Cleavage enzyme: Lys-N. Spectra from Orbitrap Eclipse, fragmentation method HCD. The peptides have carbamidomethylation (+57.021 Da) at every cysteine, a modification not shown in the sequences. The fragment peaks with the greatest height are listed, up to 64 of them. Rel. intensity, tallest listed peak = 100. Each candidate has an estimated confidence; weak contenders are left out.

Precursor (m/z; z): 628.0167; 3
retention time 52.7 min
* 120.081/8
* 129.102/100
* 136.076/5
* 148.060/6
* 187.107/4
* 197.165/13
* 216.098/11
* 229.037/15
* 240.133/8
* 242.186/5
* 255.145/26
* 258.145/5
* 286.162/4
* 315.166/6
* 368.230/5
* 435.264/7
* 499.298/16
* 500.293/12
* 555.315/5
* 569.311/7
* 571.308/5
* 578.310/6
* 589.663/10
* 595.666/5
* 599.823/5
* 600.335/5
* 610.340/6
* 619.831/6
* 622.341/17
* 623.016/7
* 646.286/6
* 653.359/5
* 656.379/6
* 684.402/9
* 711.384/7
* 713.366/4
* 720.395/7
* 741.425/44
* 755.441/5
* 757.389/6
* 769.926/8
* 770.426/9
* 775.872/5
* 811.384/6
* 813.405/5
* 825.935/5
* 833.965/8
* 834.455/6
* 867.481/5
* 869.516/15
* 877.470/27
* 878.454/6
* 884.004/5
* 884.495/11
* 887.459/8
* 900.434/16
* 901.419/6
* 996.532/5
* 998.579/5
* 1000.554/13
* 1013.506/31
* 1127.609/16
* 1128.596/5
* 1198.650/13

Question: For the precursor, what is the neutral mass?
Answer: The neutral mass is 1881.028 Da, from (m/z − 1.00728) × 3.

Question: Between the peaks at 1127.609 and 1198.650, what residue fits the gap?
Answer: Spacing 71.041 -> alanine (A), residue mass 71.037.

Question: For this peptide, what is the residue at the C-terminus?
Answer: Proline, symbol P.

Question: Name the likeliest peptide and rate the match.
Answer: KSQVQIAEEKLEGRVAP
ID confidence: 99%

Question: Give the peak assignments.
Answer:
- y2, 187.107
- y5, 499.298
- y7, 741.425
- y8, 869.516
- y8 2+, 435.264
- y9, 998.579
- y10, 1127.609
- y11, 1198.650
- y11 2+, 599.823
- y12 2+, 656.379
- y13 2+, 720.395
- y14 2+, 769.926
- y15 2+, 833.965
- y16 2+, 877.470
- b5, 571.308
- b5 2+, 286.162
- b6, 684.402
- b7, 755.441
- b8, 884.495
- b16 2+, 884.004
- y6-H2O, 610.340
- y13-H2O 2+, 711.384
- p-NH3 3+, 622.341
- internal-SQV, 315.166
- y14 2+ 13C, 770.426

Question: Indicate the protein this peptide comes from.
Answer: Protein piccolo (PCLO, Q9Y6V0), residues 1266 to 1282.

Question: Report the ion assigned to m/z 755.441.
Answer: Peak at m/z 755.441, assigned b7: the first 7 residues (KSQVQIA), charge 1+.